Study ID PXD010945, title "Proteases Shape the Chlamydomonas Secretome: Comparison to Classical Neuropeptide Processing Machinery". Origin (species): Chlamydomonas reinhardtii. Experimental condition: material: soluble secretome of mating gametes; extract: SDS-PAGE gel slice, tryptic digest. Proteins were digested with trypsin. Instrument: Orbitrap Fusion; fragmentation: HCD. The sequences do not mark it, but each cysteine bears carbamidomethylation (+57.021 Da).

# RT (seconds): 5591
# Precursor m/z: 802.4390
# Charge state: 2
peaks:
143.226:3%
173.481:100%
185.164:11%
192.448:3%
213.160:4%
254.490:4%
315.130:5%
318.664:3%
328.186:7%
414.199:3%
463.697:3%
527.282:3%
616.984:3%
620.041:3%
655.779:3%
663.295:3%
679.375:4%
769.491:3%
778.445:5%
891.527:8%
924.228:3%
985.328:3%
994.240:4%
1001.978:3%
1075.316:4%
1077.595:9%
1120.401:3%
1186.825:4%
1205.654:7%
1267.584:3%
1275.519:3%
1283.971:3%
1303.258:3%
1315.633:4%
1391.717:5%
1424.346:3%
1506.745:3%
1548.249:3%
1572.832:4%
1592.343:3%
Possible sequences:
1) VIDAGAN[+0.9840]ALVAGSAVFK 0.85
Mods: deamidation on N7 | Elemental formula: C72H118N18O23 | Error: +1.1 ppm | Protein: Ribulose-phosphate 3-epimerase (CHLRE_12g511900v5, A8IKW6) | Organism: Chlamydomonas reinhardtii | Precursor neutral mass: 1602.863 Da
Labelled peaks: a2 at 185.164, y11 at 1077.595, y9 at 891.527, b3 at 328.186, y13 at 1205.654, y15 at 1391.717, y8 at 778.445, int(DAGA) at 315.130, y7 at 679.375, b2 at 213.160, b6 at 527.282